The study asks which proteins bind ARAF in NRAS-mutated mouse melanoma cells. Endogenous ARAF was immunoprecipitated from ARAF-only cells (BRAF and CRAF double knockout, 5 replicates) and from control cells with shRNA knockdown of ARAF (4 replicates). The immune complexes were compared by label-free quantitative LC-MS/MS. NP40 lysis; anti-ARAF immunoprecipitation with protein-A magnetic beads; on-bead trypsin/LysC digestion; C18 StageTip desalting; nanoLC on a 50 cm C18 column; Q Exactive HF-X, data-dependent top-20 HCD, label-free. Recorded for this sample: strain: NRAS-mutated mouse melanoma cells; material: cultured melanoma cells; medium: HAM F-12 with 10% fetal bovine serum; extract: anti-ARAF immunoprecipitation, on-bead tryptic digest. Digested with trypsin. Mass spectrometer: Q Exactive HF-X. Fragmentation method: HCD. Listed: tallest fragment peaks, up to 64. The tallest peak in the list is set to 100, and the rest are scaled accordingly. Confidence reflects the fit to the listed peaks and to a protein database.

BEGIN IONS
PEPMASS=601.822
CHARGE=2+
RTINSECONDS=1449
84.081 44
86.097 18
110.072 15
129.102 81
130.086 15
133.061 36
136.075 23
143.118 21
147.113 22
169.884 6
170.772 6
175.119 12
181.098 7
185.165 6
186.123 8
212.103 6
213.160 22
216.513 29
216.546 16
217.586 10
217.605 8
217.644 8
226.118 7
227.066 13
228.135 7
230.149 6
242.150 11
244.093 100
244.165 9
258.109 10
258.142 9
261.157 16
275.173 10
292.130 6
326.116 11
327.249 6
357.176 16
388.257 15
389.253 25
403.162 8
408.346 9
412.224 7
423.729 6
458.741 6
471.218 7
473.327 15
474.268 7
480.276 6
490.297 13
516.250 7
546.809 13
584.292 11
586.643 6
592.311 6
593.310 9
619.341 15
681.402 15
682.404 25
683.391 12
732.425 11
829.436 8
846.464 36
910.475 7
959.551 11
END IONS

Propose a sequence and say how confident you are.
DQINIETKNK
Estimated probability: 0.99

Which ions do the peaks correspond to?
imm. K-NH3 = 84.081; imm. L/I = 86.097; y1-H2O = 129.102; y1-NH3 = 130.086; y1 = 147.113; b2-NH3 = 227.066; b2 = 244.093; y2 = 261.157; b3 = 357.176; y3 = 389.253; b4 = 471.218; y8(2+) = 480.276; y4 = 490.297; p-NH3(2+) = 593.310; y5 = 619.341; y6 = 732.425; y7-NH3 = 829.436; y7 = 846.464; y8 = 959.551

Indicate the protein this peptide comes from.
Regulator of nonsense transcripts 2 (Upf2, A2AT37), residues 654 to 663.

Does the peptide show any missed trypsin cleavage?
Cleavage did not occur after K8; the total is 1.